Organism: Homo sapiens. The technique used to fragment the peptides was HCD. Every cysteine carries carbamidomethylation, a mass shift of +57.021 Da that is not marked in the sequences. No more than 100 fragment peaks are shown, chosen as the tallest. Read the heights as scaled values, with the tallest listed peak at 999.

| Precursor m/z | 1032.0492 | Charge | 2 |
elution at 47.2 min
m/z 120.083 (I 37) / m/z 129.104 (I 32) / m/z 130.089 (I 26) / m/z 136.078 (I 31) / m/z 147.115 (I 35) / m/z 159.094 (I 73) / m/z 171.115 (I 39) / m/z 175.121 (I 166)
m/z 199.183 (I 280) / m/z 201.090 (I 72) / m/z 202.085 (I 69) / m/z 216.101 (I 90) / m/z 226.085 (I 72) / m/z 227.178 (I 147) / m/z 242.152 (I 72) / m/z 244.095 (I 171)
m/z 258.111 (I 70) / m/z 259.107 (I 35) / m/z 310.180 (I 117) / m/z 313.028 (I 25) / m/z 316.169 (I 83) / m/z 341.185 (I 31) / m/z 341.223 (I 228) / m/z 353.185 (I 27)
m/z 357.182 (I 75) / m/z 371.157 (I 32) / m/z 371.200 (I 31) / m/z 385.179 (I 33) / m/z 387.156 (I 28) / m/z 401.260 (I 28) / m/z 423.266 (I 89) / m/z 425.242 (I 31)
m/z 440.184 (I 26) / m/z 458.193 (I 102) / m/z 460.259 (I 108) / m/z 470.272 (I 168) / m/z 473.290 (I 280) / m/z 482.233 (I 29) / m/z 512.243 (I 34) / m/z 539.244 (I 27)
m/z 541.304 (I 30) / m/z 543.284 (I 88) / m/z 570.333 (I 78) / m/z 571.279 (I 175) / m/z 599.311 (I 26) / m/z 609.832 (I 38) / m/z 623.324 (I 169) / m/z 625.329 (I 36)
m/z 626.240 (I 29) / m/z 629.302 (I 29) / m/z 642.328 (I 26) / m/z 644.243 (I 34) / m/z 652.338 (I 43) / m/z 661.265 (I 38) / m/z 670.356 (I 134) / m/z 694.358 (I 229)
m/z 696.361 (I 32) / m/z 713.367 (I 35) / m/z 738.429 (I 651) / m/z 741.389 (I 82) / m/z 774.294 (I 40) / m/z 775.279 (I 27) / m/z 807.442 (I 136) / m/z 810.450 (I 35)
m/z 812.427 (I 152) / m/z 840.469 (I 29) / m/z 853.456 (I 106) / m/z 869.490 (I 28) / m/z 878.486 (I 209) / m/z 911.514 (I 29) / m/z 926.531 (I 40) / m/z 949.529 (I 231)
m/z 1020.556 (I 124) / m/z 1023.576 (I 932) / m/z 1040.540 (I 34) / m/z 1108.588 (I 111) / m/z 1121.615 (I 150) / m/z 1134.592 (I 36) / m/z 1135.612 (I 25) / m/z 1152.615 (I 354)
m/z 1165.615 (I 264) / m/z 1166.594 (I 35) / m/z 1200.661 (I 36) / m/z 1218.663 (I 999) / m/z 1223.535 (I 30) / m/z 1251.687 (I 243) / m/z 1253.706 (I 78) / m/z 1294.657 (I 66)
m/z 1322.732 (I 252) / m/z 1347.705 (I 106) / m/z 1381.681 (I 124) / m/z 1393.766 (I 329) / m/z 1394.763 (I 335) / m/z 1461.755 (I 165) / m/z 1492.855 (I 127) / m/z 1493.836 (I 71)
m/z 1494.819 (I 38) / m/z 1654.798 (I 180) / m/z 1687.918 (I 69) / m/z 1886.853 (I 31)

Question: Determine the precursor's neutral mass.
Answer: A neutral mass of 2062.084 Da follows from (m/z − 1.00728) × 2.

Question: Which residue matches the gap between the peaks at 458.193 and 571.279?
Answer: Between the peaks lies a gap of 113.086, matching leucine or isoleucine (L/I), for which the residue mass is 113.084.

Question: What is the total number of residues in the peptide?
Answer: Residues: 22.

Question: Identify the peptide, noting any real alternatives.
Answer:
  AEEGALVAAVEPGPLADGAAVR 98%

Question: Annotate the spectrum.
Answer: 175.121 -> y(1), 201.090 -> b(2), 242.152 -> GAL internal, 244.095 -> ADG internal, 258.111 -> EGA internal, 341.223 -> GALV internal, 357.182 -> LADG internal, 371.200 -> EGAL internal, 387.156 -> b(4), 440.184 -> b(5)-H2O, 458.193 -> b(5), 473.290 -> y(5), 543.284 -> a(6), 571.279 -> b(6), 642.328 -> y(7)-NH3, 652.338 -> b(7)-H2O, 670.356 -> b(7), 741.389 -> b(8), 812.427 -> b(9), 869.490 -> y(9), 1023.576 -> y(11), 1040.540 -> b(11), 1152.615 -> y(12), 1251.687 -> y(13), 1322.732 -> y(14), 1393.766 -> y(15), 1394.763 -> y(15) iso1

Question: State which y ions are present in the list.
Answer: y1, y5, y9, y11, y12, y13, y14 and y15.

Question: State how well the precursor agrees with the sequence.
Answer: Referenced to the computed m/z of 1032.0420, the error is +7.0 ppm.

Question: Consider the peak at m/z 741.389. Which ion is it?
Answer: The ion b(8) gives the peak at m/z 741.389; it corresponds to the first 8 residues (AEEGALVA), charge 1+.

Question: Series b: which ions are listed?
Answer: b2, b4, b5, b6, b7, b8, b9 and b11.